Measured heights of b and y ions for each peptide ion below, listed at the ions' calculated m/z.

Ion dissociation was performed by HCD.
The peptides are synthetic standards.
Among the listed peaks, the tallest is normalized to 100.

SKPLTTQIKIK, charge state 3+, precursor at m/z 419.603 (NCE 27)
147.113	22	y1
216.134	29	b2
260.197	14	y2
388.292	6	y3
416.269	5	y7²⁺
472.811	6	y8²⁺
501.376	11	y4
521.337	100	y9²⁺
629.434	5	y5
730.482	9	y6
831.530	41	y7
944.614	10	y8

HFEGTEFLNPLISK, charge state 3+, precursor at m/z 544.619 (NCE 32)
147.113	7	y1
234.145	31	y2
279.186	22	y5²⁺
285.135	33	b2
286.627	1	b5²⁺
336.208	3	y6²⁺
347.229	29	y3
351.148	1	b6²⁺
392.750	1	y7²⁺
414.177	10	b3
424.682	2	b7²⁺
460.313	10	y4
466.284	1	y8²⁺
471.199	8	b4
481.224	2	b8²⁺
538.246	1	b9²⁺
557.366	100	y5
572.246	16	b5
586.772	2	b10²⁺
671.409	62	y6
701.289	90	b6
784.493	21	y7
848.357	57	b7
931.561	7	y8
961.441	7	b8
1060.604	1	y9
1075.484	5	b9
1285.621	1	b11

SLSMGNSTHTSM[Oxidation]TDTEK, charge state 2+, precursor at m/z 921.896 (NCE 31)
147.113	36	y1
201.123	77	b2
276.155	28	y2
288.155	75	b3
377.203	42	y3
593.278	42	y5
712.802	41	y13²⁺
778.322	33	y14²⁺
821.838	100	y15²⁺
928.393	54	y8
1016.447	29	b10
1424.596	38	y13

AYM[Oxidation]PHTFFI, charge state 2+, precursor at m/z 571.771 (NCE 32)
132.102	99	y1
235.108	88	b2
279.170	100	y2
359.155	11	b6²⁺
382.143	45	b3
432.689	8	b7²⁺
479.196	6	b4
527.286	7	y4
536.252	7	y8²⁺
616.255	18	b5
717.302	27	b6
761.398	88	y6
864.371	48	b7
908.433	39	y7
1011.439	37	b8

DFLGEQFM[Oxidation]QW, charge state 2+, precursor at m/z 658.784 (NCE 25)
205.097	77	y1
263.103	100	b2
333.156	35	y2
376.187	30	b3
433.208	12	b4
480.191	23	y3
562.251	16	b5
627.260	18	y4
690.309	12	b6
755.318	11	y5
837.378	13	b7
941.382	15	y7
984.413	10	b8
1054.466	10	y8
1112.472	7	b9

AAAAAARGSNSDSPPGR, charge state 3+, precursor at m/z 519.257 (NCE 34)
143.081	38	b2
175.119	5	y1
213.627	8	y4²⁺
214.119	25	b3
285.156	8	b4
329.193	9	y3
426.246	16	y4
513.278	36	y5
565.271	6	y11²⁺
600.789	20	y12²⁺
628.305	8	y6
636.308	50	y13²⁺
662.816	5	b15²⁺
671.827	59	y14²⁺
707.345	100	y15²⁺
715.337	3	y7
742.864	11	y16²⁺
973.433	4	y10

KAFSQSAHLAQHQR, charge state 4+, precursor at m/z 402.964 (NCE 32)
175.119	34	y1
220.622	12	y3²⁺
297.163	18	y7³⁺
303.178	35	y2
320.170	8	y5²⁺
376.712	20	y6²⁺
421.550	7	y11³⁺
429.217	9	b8²⁺
434.240	9	b4
440.236	34	y3
445.241	48	y7²⁺
470.573	9	y12³⁺
480.760	28	y8²⁺
524.276	56	y9²⁺
568.295	20	y4
588.305	17	y10²⁺
631.821	100	y11²⁺
639.332	66	y5
649.330	6	b6
705.355	10	y12²⁺
752.416	39	y6
889.475	14	y7

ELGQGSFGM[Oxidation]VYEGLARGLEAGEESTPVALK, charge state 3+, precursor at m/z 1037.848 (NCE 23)
147.113	19	y1
243.134	35	b2
260.197	9	y2
300.155	8	b3
331.234	30	y3
428.214	25	b4
485.235	15	b5
527.355	49	y5
572.267	11	b6
628.403	7	y6
715.435	19	y7
719.336	11	b7
778.918	23	y15²⁺
814.436	40	y16²⁺
856.409	4	b16²⁺
870.978	5	y17²⁺
899.489	69	y18²⁺
923.393	4	b9
964.010	44	y19²⁺
973.520	16	y9
1005.983	7	b19²⁺
1022.461	13	b10
1030.542	48	y10
1041.502	5	b20²⁺
1045.542	87	y20²⁺
1095.076	41	y21²⁺
1101.579	31	y11
1168.594	15	y22²⁺
1197.104	100	y23²⁺
1230.621	23	y12
1270.639	65	y24²⁺
1314.155	39	y25²⁺
1342.665	80	y26²⁺
1400.727	17	y14
1435.205	11	y28²⁺

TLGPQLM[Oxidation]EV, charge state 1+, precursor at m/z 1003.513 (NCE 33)
272.160	30	b3
394.164	86	y3
497.272	47	b5
507.248	67	y4
610.356	35	b6
732.360	100	y6
789.381	72	y7

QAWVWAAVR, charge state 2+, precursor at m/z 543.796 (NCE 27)
175.119	7	y1
200.103	16	b2
274.187	4	y2
301.674	2	y5²⁺
345.224	11	y3
351.208	3	y6²⁺
386.182	16	b3
416.262	34	y4
444.248	2	y7²⁺
479.767	1	y8²⁺
485.251	4	b4
602.341	100	y5
671.330	1	b5
701.409	38	y6
742.367	1	b6
813.404	1	b7
887.489	50	y7
958.526	6	y8

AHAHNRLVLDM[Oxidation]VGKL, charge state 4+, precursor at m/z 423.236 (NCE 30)
132.102	9	y1
208.647	1	y4²⁺
209.103	62	b2
260.197	14	y2
267.481	3	b7³⁺
280.140	13	b3
300.503	6	b8³⁺
317.218	50	y3
338.198	1	b9³⁺
344.175	12	b6²⁺
376.540	23	b10³⁺
400.717	24	b7²⁺
416.287	28	y4
417.199	2	b4
425.248	1	y11³⁺
425.552	3	b11³⁺
450.252	51	b8²⁺
502.296	4	y9²⁺
506.794	19	b9²⁺
563.322	3	y5
564.307	100	b10²⁺
637.825	11	b11²⁺
678.349	3	y6
899.496	3	b8

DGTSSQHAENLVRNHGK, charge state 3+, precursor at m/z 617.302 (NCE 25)
147.113	21	y1
173.056	11	b2
204.134	21	y2
274.103	27	b3
341.193	6	y3
355.706	6	y6²⁺
361.135	7	b4
469.270	16	y8²⁺
533.791	13	y9²⁺
569.310	35	y10²⁺
637.839	80	y11²⁺
701.869	27	y12²⁺
713.285	7	b7
745.385	85	y13²⁺
788.901	100	y14²⁺
823.885	19	b15²⁺
839.424	18	y15²⁺
852.396	26	b16²⁺
867.935	12	y16²⁺

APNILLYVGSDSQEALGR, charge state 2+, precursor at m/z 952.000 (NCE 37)
169.097	16	b2
175.119	20	y1
232.140	15	y2
283.140	64	b3
345.224	11	y3
396.224	60	b4
416.262	40	y4
509.308	28	b5
545.304	7	y5
622.392	12	b6
673.363	8	y6
760.395	100	y7
785.456	3	b7
875.422	10	y8
962.454	18	y9
1019.475	96	y10
1118.544	63	y11
1281.607	85	y12
1394.691	61	y13
1507.775	35	y14
1620.859	6	y15
1734.902	3	y16

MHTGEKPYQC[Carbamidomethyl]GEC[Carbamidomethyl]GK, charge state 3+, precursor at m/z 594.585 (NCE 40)
147.113	14	y1
204.134	20	y2
269.107	100	b2
364.165	35	y3
370.154	9	b3
493.208	7	y4
549.721	8	y9²⁺
550.229	22	y5
613.768	6	y10²⁺
706.800	5	y12²⁺
710.260	27	y6
757.324	10	y13²⁺
838.318	10	y7
1001.382	13	y8
1098.434	43	y9